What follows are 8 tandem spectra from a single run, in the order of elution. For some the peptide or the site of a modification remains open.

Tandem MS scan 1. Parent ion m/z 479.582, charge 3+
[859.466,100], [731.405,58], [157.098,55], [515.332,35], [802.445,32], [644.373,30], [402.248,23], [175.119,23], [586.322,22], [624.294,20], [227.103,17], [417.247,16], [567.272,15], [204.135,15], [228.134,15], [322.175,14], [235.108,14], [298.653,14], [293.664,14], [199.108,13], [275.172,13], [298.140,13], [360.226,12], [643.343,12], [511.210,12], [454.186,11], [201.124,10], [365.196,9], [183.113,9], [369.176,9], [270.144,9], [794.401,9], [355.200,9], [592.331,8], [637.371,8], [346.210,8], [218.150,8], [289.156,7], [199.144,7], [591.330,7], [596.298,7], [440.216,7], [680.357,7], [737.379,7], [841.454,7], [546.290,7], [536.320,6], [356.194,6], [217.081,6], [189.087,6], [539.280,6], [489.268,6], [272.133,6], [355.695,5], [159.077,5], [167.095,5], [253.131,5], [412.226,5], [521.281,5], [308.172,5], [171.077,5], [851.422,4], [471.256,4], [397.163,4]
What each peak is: no assignments
Proposed sequence: no confident match

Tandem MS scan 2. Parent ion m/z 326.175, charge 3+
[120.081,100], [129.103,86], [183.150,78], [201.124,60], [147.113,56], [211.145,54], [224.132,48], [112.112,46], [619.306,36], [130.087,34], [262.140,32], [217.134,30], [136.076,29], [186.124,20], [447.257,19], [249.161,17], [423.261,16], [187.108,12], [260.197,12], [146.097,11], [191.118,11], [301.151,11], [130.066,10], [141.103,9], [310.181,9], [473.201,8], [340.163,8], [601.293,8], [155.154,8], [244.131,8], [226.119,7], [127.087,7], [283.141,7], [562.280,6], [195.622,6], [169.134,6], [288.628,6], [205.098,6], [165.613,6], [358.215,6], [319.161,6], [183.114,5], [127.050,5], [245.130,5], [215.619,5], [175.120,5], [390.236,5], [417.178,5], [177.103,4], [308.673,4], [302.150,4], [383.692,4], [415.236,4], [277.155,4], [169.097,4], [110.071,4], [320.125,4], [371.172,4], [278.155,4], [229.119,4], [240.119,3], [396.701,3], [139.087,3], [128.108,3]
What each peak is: 147.113 -> y1+ +K | 262.140 -> y2+ +D | 390.236 -> y3+ +K | 195.622 -> y3++ | 447.257 -> y4+ +G | 224.132 -> y4++ | 562.280 -> y5+ +D | 619.306 -> y6+ +G | 383.692 -> y7++ +F | 211.145 -> b2+ +(+26)-LA | 358.215 -> b3+ +F | 415.236 -> b4+ +G | 129.103 -> y1-H2O+ | 130.087 -> y1-NH3+ | 244.131 -> y2-H2O+ | 187.108 -> y3-NH3++ | 215.619 -> y4-NH3++ | 601.293 -> y6-H2O+ | 301.151 -> y6-H2O++ | 112.112 -> a1+ | 183.150 -> a2+ | 177.103 -> FG-CO internal | 186.124 -> GK internal | 205.098 -> FG internal | 320.125 -> FGD internal | 120.081 -> immonium F
Proposed sequence: (+26)-LAFGDGKDK 0.85 or something unlisted 0.15
Modifications: an acetaldehyde adduct on the N-terminus; Residues whose order the peaks leave open: L1-A2

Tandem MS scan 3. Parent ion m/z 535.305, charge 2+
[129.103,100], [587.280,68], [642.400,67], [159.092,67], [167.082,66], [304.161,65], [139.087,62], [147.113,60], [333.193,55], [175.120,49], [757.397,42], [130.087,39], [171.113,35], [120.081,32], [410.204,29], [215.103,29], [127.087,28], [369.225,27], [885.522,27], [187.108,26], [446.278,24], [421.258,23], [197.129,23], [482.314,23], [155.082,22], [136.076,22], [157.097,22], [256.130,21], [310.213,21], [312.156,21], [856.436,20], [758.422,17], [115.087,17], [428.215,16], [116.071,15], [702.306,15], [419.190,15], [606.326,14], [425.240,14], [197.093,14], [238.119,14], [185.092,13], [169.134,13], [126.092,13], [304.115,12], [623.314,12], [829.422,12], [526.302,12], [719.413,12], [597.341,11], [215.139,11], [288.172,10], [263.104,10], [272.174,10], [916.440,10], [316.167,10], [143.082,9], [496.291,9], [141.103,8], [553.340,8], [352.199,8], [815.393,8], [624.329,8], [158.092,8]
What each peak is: 147.113 -> y1+ +K | 333.193 -> y2+ +W | 446.278 -> y3+ +L | 642.400 -> y5+ +PV | 885.522 -> y7+ +KD | 185.092 -> b2+ +(ac)-AA | 428.215 -> b4+ +KD | 129.103 -> y1-H2O+ | 130.087 -> y1-NH3+ | 316.167 -> y2-NH3+ | 167.082 -> b2-H2O+ | 410.204 -> b4-H2O+ | 606.326 -> b6-H2O+ | 304.161 -> b6-NH3++ | 719.413 -> b7-H2O+ | 157.097 -> a2+ | 526.302 -> p-H2O++ | 310.213 -> PVL internal | 312.156 -> DPV internal | 425.240 -> DPVL internal | 496.291 -> PVLW internal | 159.092 -> immonium W
Proposed sequence: (ac)-AAKDPVLWK 0.85 or something unlisted 0.15
Modifications: acetylation on the N-terminus; Residues whose order the peaks leave open: A1-A2, K3-D4, P5-V6

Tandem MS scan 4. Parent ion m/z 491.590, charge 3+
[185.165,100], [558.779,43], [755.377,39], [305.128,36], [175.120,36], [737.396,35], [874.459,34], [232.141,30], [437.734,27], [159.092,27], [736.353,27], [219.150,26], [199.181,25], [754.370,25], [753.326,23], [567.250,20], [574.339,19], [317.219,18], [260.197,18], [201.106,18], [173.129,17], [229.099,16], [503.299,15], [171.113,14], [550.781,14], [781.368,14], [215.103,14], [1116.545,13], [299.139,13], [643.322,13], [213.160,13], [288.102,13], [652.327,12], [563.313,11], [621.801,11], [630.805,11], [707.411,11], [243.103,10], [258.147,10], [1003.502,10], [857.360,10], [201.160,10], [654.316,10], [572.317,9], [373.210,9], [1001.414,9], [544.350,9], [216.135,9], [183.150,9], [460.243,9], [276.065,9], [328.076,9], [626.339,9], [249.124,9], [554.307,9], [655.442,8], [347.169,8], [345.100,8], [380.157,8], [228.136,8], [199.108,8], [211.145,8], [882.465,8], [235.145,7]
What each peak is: 260.197 -> y2+ +IK | 317.219 -> y3+ +G | 503.299 -> y4+ +W | 574.339 -> y5+ +A | 737.396 -> y6+ +Y | 874.459 -> y7+ +H | 437.734 -> y7++ | 1003.502 -> y8+ +E | 1116.545 -> y9+ +P(ox) | 558.779 -> y9++ | 630.805 -> y11++ +GS | 213.160 -> b2+ +VI | 621.801 -> y11-H2O++ | 185.165 -> a2+ | 258.147 -> IGS internal | 380.157 -> P(ox)EH internal | 159.092 -> immonium W
Proposed sequence: VIGSP(ox)EHYAWGIK 0.75 or something unlisted 0.25

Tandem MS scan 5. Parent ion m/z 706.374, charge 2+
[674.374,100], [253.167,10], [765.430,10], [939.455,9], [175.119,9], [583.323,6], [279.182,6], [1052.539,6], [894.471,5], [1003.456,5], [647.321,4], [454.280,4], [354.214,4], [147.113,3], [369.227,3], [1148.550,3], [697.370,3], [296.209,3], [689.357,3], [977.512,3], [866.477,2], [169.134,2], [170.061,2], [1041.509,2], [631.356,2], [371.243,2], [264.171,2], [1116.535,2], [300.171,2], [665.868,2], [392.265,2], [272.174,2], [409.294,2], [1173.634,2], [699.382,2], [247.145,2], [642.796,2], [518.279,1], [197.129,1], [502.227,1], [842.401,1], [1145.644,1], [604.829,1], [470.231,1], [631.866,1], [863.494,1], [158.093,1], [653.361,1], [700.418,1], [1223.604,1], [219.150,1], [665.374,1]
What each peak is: 175.119 -> y1+ +R | 371.243 -> y3+ +PV | 518.279 -> y4+ +M(ox) | 647.321 -> y5+ +E | 1003.456 -> y9+ | 502.227 -> y9++ | 1116.535 -> y10+ +L | 296.209 -> b2+ +(+26)-IR | 409.294 -> b3+ +L | 765.430 -> b7+ | 894.471 -> b8+ +E | 1041.509 -> b9+ +M(ox) | 158.093 -> y1-NH3+ | 354.214 -> y3-NH3+ | 454.280 -> y4-CH4SO+ | 583.323 -> y5-CH4SO+ | 842.401 -> y8-CH4SO+ | 939.455 -> y9-CH4SO+ | 470.231 -> y9-CH4SO++ | 1052.539 -> y10-CH4SO+ | 279.182 -> b2-NH3+ | 392.265 -> b3-NH3+ | 977.512 -> b9-CH4SO+ | 1173.634 -> b11-CH4SO+ | 866.477 -> a8+ | 674.374 -> p-CH4SO++ | 697.370 -> p-H2O++
Proposed sequence: (+26)-IRLPSGDEM(ox)PVR 0.85 or something unlisted 0.15
Modifications: an acetaldehyde adduct on the N-terminus and oxidation on M9; Residues whose order the peaks leave open: I1-R2, P4-D7, P10-V11

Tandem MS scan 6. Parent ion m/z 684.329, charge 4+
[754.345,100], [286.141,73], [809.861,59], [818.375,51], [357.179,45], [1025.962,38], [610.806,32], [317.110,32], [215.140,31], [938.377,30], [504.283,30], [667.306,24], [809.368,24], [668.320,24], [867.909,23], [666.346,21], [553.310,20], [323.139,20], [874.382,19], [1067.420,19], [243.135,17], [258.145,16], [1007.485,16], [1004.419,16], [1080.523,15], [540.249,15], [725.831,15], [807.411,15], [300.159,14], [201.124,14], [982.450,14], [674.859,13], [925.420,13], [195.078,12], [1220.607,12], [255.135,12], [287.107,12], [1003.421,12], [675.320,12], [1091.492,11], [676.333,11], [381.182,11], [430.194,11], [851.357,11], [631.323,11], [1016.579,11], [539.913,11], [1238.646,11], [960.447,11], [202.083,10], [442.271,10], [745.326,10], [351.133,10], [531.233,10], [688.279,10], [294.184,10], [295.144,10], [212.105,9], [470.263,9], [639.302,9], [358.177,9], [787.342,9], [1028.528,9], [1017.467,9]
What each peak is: 504.283 -> y4+ | 676.333 -> y6+ +GD | 1007.485 -> y9+ +PAY | 1220.607 -> y11+ +GR | 610.806 -> y11++ | 668.320 -> y12++ +D | 725.831 -> y13++ +D | 754.345 -> y14++ +G | 818.375 -> y15++ +Q | 867.909 -> y16++ +V | 925.420 -> y17++ +D | 982.450 -> y18++ +N | 1025.962 -> y19++ +S | 286.141 -> b3+ +DGL | 357.179 -> b4+ +A | 470.263 -> b5+ +L | 809.368 -> y15-H2O++ | 809.861 -> y15-NH3++ | 258.145 -> a3+ | 442.271 -> a5+ | 201.124 -> LS internal | 202.083 -> SN internal | 215.140 -> LT internal | 317.110 -> SND internal | 430.194 -> LSND internal
Proposed sequence: DGLALTLSNDVQGDDGRPAYGDGK(cam)DK 0.60 or DGLALTLSNDVQGDDGRPAYGDGKDK(cam) 0.05 or DGLALTLSNDVQGDDGRPAYGDGKD(cam)K 0.05 or something unlisted 0.30

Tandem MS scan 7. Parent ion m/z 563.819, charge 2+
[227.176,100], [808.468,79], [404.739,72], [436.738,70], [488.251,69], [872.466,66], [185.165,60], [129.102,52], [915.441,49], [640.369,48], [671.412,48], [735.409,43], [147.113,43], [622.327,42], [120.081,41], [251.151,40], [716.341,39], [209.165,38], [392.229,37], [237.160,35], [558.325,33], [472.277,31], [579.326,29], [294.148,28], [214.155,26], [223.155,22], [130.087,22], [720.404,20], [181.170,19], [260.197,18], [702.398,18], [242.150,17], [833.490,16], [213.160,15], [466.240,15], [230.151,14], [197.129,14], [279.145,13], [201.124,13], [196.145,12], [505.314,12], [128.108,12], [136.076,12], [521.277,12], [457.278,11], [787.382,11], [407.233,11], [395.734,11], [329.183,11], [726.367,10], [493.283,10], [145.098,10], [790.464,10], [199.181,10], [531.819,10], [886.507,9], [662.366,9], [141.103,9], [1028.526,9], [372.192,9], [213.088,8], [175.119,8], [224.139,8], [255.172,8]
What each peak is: 147.113 -> y1+ +K | 294.148 -> y2+ +M(ox) | 407.233 -> y3+ +L | 521.277 -> y4+ +N | 622.327 -> y5+ +T | 735.409 -> y6+ +L | 872.466 -> y7+ +H | 436.738 -> y7++ | 493.283 -> y8++ +I | 255.172 -> b2+ +(ac)-VI | 392.229 -> b3+ +H | 505.314 -> b4+ +L | 720.404 -> b6+ +TN | 833.490 -> b7+ +L | 129.102 -> y1-H2O+ | 130.087 -> y1-NH3+ | 230.151 -> y2-CH4SO+ | 457.278 -> y4-CH4SO+ | 558.325 -> y5-CH4SO+ | 671.412 -> y6-CH4SO+ | 808.468 -> y7-CH4SO+ | 404.739 -> y7-CH4SO++ | 237.160 -> b2-H2O+ | 702.398 -> b6-H2O+ | 227.176 -> a2+ | 531.819 -> p-CH4SO++ | 329.183 -> LTN internal | 466.240 -> HLTN internal
Proposed sequence: (ac)-VIHLTNLM(ox)K 0.90
Modifications: acetylation on the N-terminus and oxidation on M8; Residues whose order the peaks leave open: none

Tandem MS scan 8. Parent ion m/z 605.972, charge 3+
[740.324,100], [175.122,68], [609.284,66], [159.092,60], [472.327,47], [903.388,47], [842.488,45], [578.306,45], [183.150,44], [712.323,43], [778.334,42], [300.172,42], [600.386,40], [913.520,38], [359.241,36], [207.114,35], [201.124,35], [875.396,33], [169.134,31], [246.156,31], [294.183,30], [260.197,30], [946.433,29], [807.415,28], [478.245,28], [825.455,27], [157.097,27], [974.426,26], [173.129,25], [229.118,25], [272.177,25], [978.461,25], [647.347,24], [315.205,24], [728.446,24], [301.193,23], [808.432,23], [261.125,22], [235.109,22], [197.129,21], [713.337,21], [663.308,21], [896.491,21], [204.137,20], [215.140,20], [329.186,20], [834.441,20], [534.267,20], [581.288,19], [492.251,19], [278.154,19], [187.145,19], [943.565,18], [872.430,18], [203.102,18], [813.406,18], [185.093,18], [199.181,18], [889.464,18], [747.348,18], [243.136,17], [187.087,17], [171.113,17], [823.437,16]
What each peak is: 175.122 -> y1+ +R | 246.156 -> y2+ +A | 359.241 -> y3+ +L | 472.327 -> y4+ +L | 600.386 -> y5+ +Q | 728.446 -> y6+ +Q | 842.488 -> y7+ +N | 913.520 -> y8+ +A | 478.245 -> b4+ | 609.284 -> b5+ +M | 740.324 -> b6+ +M | 903.388 -> b7+ +Y | 974.426 -> b8+ +A | 825.455 -> y7-NH3+ | 581.288 -> a5+ | 875.396 -> a7+ | 946.433 -> a8+
Proposed sequence: RGEIMMYANQQLLAR + a sodium ion in place of a proton (+21.982 Da) (site open) 0.90

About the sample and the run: The sample was taken from Bombyx mori. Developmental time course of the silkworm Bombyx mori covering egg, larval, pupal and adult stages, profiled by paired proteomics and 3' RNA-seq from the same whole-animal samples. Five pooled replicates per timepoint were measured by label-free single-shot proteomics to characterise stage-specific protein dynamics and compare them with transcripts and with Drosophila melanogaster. Digestion was done with trypsin. Acquisition: HCD on Orbitrap Exploris 480.